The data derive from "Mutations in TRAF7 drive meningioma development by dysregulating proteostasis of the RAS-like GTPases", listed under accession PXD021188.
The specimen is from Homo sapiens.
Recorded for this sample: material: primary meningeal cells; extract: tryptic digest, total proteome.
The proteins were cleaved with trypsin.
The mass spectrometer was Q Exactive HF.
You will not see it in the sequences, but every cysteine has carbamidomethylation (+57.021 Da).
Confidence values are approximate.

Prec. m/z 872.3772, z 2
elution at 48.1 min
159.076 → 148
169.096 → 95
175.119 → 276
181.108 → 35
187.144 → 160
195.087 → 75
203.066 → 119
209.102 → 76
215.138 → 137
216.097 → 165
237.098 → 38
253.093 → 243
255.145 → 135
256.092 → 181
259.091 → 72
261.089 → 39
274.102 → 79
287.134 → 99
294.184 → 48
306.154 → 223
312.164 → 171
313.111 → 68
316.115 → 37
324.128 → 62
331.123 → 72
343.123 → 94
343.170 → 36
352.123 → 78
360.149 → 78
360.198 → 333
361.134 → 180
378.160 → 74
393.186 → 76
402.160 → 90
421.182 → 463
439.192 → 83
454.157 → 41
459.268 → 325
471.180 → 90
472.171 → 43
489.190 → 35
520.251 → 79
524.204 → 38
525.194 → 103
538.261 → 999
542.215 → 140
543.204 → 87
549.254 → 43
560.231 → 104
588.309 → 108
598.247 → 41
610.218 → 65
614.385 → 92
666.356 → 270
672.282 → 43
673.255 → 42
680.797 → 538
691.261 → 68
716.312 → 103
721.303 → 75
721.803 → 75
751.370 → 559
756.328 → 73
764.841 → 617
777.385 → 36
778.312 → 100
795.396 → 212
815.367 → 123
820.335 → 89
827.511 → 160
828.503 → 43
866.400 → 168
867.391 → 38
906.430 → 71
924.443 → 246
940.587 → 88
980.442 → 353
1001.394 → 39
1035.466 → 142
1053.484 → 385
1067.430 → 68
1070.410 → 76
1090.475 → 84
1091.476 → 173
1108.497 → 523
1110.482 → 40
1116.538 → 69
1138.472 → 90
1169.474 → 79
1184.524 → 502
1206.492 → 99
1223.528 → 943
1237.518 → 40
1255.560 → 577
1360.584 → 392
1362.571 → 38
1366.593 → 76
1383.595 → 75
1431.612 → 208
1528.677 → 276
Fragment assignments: 255.145 y2 +HV, 312.164 y3 +G, 538.261 y5 +PE, 666.356 y6 +K, 795.396 y7 +E, 924.443 y8 +E, 1053.484 y9 +E, 1184.524 y10 +M, 1255.560 y11 +A, 159.076 b2 +GT, 274.102 b3 +D, 361.134 b4 +S, 489.190 b5 +Q, 560.231 b6 +A, 691.261 b7 +M, 1206.492 b11, 520.251 y5-H2O, 777.385 y7-H2O, 906.430 y8-H2O, 1035.466 y9-H2O, 1366.593 y12-NH3, 256.092 b3-H2O, 343.123 b4-H2O, 471.180 b5-H2O, 472.171 b5-NH3, 542.215 b6-H2O, 543.204 b6-NH3, 673.255 b7-H2O, 287.134 int. SQA, 313.111 int. DSQ-H2O, 324.128 int. EGH, 331.123 int. DSQ, 402.160 int. DSQA, 421.182 int. PEGH
Candidates:
#1 GTDSQAMEEEKPEGHV (99%)
Formula: C70H110N20O30S | Calculated monoisotopic mass: 1742.7417 Da | Explained intensity: 38% | Backbone bonds with an ion: 12 of 15 | Protein's organism: Homo sapiens | Order not shown by the fragments: G1-T2, P12-E13, H15-V16